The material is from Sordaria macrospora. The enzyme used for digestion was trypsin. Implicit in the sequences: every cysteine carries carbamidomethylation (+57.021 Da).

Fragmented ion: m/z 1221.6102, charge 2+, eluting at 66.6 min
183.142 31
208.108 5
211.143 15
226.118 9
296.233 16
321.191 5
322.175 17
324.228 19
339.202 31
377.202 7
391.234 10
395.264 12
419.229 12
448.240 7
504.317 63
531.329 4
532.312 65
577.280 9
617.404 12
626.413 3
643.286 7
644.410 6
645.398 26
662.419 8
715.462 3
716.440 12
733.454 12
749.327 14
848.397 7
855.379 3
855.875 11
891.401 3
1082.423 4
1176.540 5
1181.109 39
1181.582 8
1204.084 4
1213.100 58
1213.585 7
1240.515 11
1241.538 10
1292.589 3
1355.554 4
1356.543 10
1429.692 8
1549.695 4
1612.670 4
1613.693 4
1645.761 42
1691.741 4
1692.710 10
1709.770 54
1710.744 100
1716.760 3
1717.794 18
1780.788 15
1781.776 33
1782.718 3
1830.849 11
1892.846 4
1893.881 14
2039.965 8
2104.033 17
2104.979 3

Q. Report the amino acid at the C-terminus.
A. Lysine, written K.

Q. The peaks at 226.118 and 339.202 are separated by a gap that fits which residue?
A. Gap: 113.084 | Match: leucine or isoleucine (L/I) | Residue mass: 113.084

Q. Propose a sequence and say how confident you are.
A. QPLPIIAPGTVDSASM(+15.99)VGDEATEK
P(correct): 99%

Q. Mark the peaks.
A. b5-NH3 532.312 | p-NH3++ 1213.100 | y17 1709.770 | b3 339.202 | b6-NH3 645.398 | internal LPI 324.228 | b3-NH3 322.175 | y21 2104.033 | internal PL 211.143 | y18 1780.788 | y7 749.327 | y19 1893.881 | internal PIIA 395.264 | b7 733.454 | b4-NH3 419.229 | b7-NH3 716.440 | y12 1240.515 | y17-NH3 1692.710 | y5 577.280 | b2 226.118 | b6 662.419 | y8 848.397 | y4 448.240 | y3 377.202 | b6-H2O 644.410 | y12-CH4SO 1176.540 | b3-H2O 321.191 | b2-H2O 208.108 | b5-H2O 531.329 | y13 1355.554 | y16 1612.670 | y17-H2O 1691.741 | b7-H2O 715.462 | y17++ 855.379